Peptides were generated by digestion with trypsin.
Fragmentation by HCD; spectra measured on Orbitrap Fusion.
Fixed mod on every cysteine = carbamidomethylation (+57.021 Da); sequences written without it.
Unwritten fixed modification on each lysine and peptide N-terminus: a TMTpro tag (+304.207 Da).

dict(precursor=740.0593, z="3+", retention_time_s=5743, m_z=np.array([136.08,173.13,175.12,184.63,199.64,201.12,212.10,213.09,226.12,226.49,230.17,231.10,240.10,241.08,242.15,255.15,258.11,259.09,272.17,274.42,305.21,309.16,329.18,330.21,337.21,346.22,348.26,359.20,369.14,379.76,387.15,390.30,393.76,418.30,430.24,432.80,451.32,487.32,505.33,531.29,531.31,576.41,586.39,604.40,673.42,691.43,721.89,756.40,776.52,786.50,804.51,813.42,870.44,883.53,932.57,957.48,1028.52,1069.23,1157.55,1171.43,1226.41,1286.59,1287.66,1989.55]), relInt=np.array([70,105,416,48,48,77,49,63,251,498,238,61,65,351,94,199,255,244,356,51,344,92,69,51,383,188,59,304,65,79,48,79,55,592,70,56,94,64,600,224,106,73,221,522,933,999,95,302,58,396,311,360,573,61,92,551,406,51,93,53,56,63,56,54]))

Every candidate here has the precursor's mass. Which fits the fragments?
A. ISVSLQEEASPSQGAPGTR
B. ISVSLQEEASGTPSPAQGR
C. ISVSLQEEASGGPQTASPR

C. Matched b and y ions by option: 13 for A, 13 for B and 17 for C.

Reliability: 99%
Marked peaks:
m/z 691.43: b4
m/z 673.42: b4-18
m/z 505.33: b2
m/z 418.30: b1
m/z 870.44: y9
m/z 957.48: y10
m/z 604.40: b3
m/z 175.12: y1
m/z 1028.52: y11
m/z 786.50: b5-18
m/z 813.42: y8
m/z 272.17: y2
m/z 241.08: int(EE-18)
m/z 305.21: cleaved tag
m/z 804.51: b5
m/z 359.20: y3
m/z 756.40: y7
m/z 258.11: int(QE)
m/z 226.12: int(PQ)
m/z 259.09: int(EE)
m/z 531.29: y5
m/z 586.39: b3-18
m/z 255.15: y2-17
m/z 173.13: int(SL-28)
m/z 242.15: int(LQ)
m/z 1157.55: y12
m/z 932.57: b6
m/z 390.30: a1
m/z 201.12: int(SL)
m/z 576.41: a3
m/z 430.24: y4
m/z 329.18: int(SLQ)
m/z 369.14: int(QEE-18)
m/z 240.10: int(QE-18)
m/z 487.32: b2-18
m/z 231.10: int(EE-28)
m/z 776.52: a5
m/z 212.10: int(GGP)
m/z 387.15: int(QEE)